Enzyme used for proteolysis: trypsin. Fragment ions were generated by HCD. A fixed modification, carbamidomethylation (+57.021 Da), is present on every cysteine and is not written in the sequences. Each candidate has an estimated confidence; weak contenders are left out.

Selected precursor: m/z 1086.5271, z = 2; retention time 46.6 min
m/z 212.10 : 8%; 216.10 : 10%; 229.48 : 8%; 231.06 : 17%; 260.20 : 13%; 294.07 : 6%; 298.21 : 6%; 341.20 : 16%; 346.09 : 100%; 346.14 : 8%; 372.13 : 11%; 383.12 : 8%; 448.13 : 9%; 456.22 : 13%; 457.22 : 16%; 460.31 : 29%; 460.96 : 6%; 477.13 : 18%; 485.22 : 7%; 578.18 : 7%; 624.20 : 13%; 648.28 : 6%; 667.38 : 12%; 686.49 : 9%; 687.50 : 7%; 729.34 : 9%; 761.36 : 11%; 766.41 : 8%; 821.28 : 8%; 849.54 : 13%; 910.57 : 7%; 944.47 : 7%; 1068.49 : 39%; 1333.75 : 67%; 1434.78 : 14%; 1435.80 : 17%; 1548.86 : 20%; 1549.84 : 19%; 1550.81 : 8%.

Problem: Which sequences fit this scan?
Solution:
1. DDDMFNTPNCIYLLSILK - 99%

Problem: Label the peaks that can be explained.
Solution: b3 (346.09), y11 (1333.75), y4 (460.31), y13 (1548.86), b4 (477.13), b2 (231.06), y12+i (1435.80), y12 (1434.78), y7 (849.54), y2 (260.20), b5 (624.20), y11^2 (667.38), internal PNC (372.13), internal NT (216.10), y6 (686.49), b7-H2O (821.28), internal PN (212.10), y13-NH3^2 (766.41), internal PNCI (485.22), internal PNCIY (648.28)

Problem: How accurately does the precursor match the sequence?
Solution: The calculated m/z comes out at 1086.5212, for an error of +5.4 ppm.